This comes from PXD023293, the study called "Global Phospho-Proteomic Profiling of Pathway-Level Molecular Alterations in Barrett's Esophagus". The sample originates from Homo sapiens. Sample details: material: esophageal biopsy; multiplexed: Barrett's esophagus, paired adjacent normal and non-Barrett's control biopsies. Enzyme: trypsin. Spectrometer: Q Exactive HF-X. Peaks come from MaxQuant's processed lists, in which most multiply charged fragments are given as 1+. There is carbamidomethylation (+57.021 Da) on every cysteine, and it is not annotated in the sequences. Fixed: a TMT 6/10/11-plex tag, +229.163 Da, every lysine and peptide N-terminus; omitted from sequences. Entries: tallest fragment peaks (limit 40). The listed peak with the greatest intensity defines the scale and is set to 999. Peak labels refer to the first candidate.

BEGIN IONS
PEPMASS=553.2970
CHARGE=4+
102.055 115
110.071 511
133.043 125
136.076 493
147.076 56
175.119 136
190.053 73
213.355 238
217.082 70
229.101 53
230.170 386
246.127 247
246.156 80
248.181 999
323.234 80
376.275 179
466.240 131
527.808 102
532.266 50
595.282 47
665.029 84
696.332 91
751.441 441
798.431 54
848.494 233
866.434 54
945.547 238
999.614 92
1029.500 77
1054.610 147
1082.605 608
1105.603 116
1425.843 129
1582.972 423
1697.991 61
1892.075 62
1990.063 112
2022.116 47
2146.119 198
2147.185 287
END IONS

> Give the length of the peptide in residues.
It contains 17 residues.

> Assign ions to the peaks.
y1 +R = 175.119; y4 +GAY = 466.240; y5 +E = 595.282; y6 +T = 696.332; y8 +AV = 866.434; y9 +Y = 1029.500; b4 = 751.441; b5 +P = 848.494; b6 +P = 945.547; b7 +H = 1082.605; a7 = 1054.610; immonium E = 102.055; immonium H = 110.071; immonium Y = 136.076; intact tag = 230.170

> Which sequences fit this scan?
RHEVPPHVYAVTEGAYR 99%